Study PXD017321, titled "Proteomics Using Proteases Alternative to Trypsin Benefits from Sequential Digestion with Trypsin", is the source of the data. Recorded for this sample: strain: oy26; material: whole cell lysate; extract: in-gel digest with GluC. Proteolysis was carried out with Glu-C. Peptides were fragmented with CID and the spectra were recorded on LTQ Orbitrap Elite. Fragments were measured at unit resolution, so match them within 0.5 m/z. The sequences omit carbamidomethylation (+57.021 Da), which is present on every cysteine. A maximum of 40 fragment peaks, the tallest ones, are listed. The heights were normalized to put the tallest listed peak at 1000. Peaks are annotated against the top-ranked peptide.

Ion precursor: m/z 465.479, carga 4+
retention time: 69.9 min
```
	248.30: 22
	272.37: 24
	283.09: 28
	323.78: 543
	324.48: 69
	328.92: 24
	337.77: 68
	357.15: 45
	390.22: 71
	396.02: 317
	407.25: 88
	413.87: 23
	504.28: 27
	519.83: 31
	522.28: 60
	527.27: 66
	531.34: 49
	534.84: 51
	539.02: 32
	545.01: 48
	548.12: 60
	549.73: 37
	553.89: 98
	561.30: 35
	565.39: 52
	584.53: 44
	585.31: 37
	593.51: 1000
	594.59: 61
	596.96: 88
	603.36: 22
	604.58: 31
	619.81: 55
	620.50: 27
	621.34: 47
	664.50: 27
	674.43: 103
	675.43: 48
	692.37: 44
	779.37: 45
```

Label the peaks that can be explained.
{"407.25": "y3 +MKE", "522.28": "y4 +D", "621.34": "y5 +V", "692.37": "y6 +A", "593.51": "y10²⁺", "396.02": "y10³⁺", "553.89": "y14³⁺", "596.96": "y15³⁺ +E", "357.15": "b3 +AER", "527.27": "b5 +LG", "674.43": "b6 +F", "534.84": "b9²⁺ +PCH", "619.81": "b11²⁺ +VA", "504.28": "y4-H2O", "603.36": "y5-H2O"}

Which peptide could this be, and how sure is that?
AERLGFPCHVAVDMKE (confidence 99%)

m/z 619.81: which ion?
m/z 619.81 is identified as b11²⁺, representing the first 11 residues (AERLGFPCHVA), charge 2+.